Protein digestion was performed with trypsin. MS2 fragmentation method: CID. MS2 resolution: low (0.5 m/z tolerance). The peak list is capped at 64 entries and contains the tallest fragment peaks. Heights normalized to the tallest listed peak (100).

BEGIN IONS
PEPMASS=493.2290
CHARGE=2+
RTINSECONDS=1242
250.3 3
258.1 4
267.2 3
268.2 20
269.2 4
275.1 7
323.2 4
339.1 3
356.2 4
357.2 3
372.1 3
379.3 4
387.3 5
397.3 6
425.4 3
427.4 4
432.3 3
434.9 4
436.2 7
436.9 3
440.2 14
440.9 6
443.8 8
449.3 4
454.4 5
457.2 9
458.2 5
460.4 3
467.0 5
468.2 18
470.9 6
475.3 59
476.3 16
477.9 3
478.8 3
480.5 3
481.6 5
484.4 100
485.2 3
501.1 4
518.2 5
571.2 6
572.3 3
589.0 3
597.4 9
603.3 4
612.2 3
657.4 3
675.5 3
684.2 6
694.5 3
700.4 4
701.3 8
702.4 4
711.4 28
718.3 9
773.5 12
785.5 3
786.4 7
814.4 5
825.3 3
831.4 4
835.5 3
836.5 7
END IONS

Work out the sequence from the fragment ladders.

Neutral mass 984.443 Da (precursor m/z 493.2290, 2+).

y ions in order from the C-terminus, measured from water plus a proton (19.018):
y 268.2: +249.2 = an open gap
y 397.3: +129.1 = E
y 468.2: +70.9 = A
y 597.4: +129.2 = E
y 711.4: +114.0 = N
Step from the final y ion to the whole peptide (MH+): 274.1 = a gap that could be C(+57.02) + N, or H + H

The b series goes from the N-terminus, and its starting value is a proton (1.007):
b2 275.1: +274.1 = a gap that could be C(+57.02) + N, or H + H
b4 518.2: +243.1 = a gap that could be D + K/Q, or E + N, or G + W, or R + S
b6 718.3: +200.1 = a gap that could be A + E, or L/I + S, or T + V
b7 831.4: +113.1 = L/I
Final b -> MH+ less water: 136.0 = an open gap

Reading, N- to C-terminus: [gap 274.1]NEAEL[gap 136.0] (unresolved stretches are given as masses). Read L as L or I.

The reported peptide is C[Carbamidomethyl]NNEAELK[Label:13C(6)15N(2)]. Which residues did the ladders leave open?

274.1: C[Carbamidomethyl]N, 274.074 by calculation
136.0: K[Label:13C(6)15N(2)], 136.109 by calculation
Total: 984.443 Da calculated, 984.443 Da from the precursor.

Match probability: 0.99
Peak labels:
p-H2O^2	484.4
y(6)	711.4
y(2)	268.2
y(4)	468.2
b(6)	718.3
y(5)	597.4
b(6)-NH3	701.3
b(2)	275.1
b(5)-H2O	571.2
y(3)	397.3
b(4)	518.2
b(7)-NH3	814.4
b(6)-H2O	700.4
b(2)-NH3	258.1
y(3)-H2O	379.3
b(6)-NH3 iso1	702.4
b(7)	831.4
b(4)-NH3	501.1
b(3)-NH3	372.1
y(2)-H2O	250.3